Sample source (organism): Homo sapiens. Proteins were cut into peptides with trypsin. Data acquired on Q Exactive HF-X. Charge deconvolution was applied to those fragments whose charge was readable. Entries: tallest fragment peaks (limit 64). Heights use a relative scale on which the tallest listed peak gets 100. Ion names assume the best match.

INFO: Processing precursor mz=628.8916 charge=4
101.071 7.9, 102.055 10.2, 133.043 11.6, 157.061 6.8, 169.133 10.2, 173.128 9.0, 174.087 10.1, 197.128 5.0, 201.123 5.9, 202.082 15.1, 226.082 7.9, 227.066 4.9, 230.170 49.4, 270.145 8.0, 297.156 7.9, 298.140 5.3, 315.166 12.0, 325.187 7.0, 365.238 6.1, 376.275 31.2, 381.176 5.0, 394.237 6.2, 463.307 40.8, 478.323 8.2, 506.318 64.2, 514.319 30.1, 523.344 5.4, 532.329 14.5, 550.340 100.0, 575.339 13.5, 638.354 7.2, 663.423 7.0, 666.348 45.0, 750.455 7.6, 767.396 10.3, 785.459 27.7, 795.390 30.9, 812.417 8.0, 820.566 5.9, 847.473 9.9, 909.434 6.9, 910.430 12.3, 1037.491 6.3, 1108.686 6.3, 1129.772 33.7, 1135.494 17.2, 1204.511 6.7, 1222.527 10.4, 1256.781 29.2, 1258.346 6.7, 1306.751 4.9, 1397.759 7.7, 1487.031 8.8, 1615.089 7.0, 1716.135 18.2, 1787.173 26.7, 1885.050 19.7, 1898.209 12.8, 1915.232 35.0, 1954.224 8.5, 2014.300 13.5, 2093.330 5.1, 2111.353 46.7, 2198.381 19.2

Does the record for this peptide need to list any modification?
Yes. Modification(s): a TMT 6/10/11-plex tag on K11, a TMT 6/10/11-plex tag on K16 and a TMT 6/10/11-plex tag on K17.

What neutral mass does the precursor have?
2511.537 Da; that is (m/z − 1.00728) times 4.

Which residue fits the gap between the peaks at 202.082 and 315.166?
The gap equals 113.084 and corresponds to leucine or isoleucine (L/I), which has a residue mass of 113.084.

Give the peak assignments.
376.275 (y1), 820.566 (y3), 1129.772 (y6), 1487.031 (y7), 1615.089 (y8), 1716.135 (y9), 1787.173 (y10), 1915.232 (y11), 2014.300 (y12), 2111.353 (y13), 2198.381 (y14), 202.082 (b2), 315.166 (b3), 1898.209 (y11-NH3), 2093.330 (y13-H2O), 297.156 (b3-H2O), 298.140 (b3-NH3), 174.087 (a2), 1256.781 (parent 2+), 325.187 (PVQ internal), 101.071 (imm Q), 230.170 (intact tag)

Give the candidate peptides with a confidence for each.
NSLSPVQATQK[TMT6plex]PLVSK[TMT6plex]K[TMT6plex]
Certainty: confident, 98%

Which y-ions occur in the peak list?
y1, y3, y6, y7, y8, y9, y10, y11, y12, y13 and y14.

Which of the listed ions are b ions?
b2 and b3.